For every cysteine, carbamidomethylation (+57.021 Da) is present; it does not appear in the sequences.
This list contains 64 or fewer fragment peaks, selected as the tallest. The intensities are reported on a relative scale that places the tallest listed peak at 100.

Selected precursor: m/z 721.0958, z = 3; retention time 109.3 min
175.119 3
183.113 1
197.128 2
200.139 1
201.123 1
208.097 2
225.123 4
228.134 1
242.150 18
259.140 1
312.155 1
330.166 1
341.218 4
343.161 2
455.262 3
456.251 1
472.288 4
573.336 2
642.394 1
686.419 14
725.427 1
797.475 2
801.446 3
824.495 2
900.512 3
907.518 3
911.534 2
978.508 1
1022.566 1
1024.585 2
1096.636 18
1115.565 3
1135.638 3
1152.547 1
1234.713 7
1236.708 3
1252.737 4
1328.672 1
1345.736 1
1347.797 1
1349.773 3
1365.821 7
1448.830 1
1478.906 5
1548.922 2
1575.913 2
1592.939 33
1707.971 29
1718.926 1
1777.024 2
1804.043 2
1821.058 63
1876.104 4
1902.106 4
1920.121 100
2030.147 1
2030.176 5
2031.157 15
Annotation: 175.119 y_1 +R; 472.288 y_4 +PVT; 573.336 y_5 +T; 686.419 y_6 +L; 801.446 y_7 +D; 900.512 y_8 +V; 1096.636 y_10 +PV; 1252.737 y_11 +R; 1365.821 y_12 +L; 1478.906 y_13 +L; 1592.939 y_14 +N; 1707.971 y_15 +D; 1821.058 y_16 +L; 1920.121 y_17 +V; 242.150 b_2 +LQ; 341.218 b_3 +V; 259.140 y_2-NH3; 455.262 y_4-NH3; 228.134 y_4-NH3(2+); 1575.913 y_14-NH3; 1804.043 y_16-NH3; 1902.106 y_17-H2O; 2030.176 y_18-H2O; 2031.157 y_18-NH3; 225.123 b_2-NH3; 183.113 int(VT-H2O); 197.128 int(PV); 201.123 int(VT); 312.155 int(DLT-H2O); 330.166 int(DLT); 343.161 int(LDN)
Best match: LQVLDNLLRPVVDLTPVTR (confidence 99%)
Elemental formula: C97H169N27O28
Theoretical neutral mass: 2160.2630 Da
Share of listed intensity explained: 86%
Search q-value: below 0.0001

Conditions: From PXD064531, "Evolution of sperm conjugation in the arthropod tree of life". Proteins were proteolysed with trypsin. Instrument = Orbitrap Fusion Lumos.